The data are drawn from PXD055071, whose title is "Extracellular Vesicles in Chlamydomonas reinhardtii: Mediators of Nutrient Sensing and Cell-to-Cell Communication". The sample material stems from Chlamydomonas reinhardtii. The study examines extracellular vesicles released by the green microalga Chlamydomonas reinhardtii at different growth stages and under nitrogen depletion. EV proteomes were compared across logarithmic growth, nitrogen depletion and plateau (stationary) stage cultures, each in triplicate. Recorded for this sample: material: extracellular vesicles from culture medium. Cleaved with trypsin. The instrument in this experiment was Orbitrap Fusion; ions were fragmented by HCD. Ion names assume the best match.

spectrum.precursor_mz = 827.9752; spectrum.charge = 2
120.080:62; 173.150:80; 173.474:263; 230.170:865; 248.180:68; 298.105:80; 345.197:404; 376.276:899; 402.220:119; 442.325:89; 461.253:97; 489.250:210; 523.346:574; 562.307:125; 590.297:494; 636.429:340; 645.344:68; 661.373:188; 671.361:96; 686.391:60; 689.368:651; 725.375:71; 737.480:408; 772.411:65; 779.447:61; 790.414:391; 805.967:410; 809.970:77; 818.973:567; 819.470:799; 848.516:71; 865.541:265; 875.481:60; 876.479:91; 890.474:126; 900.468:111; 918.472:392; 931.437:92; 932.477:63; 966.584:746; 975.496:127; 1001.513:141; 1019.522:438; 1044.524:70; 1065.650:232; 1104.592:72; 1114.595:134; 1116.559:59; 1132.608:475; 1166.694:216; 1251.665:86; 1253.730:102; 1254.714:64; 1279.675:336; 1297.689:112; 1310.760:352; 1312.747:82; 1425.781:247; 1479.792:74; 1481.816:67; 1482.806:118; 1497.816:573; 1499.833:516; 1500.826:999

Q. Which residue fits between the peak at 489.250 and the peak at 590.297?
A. A difference of 101.047 is observed; it matches threonine (T), residue mass 101.048.

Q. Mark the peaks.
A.
376.28	y1
523.35	y2
636.43	y3
737.48	y4
865.54	y5
966.58	y6
1065.65	y7
1166.69	y8
1253.73	y9
1310.76	y10
345.20	b1
402.22	b2
489.25	b3
590.30	b4
689.37	b5
790.41	b6
918.47	b7
1019.52	b8
1132.61	b9
1279.68	b10
848.52	y5-NH3
671.36	b5-H2O
772.41	b6-H2O
900.47	b7-H2O
1001.51	b8-H2O
1114.60	b9-H2O
461.25	a3
562.31	a4
661.37	a5
890.47	a7
818.97	precursor-H2O^2+
819.47	precursor-NH3^2+
120.08	F immonium
230.17	cleaved tag

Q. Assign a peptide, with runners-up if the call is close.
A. (tmt)-DGSTVTQTLFK(tmt)
Match probability: 99%
Alternatives: none found

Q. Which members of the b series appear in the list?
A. b1, b2, b3, b4, b5, b6, b7, b8, b9 and b10.

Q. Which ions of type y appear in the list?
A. y1, y2, y3, y4, y5, y6, y7, y8, y9 and y10.

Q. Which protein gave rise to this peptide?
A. Uncharacterized protein (CHLRE_16g677000v5, A0A2K3CVB0), residues 381 to 391.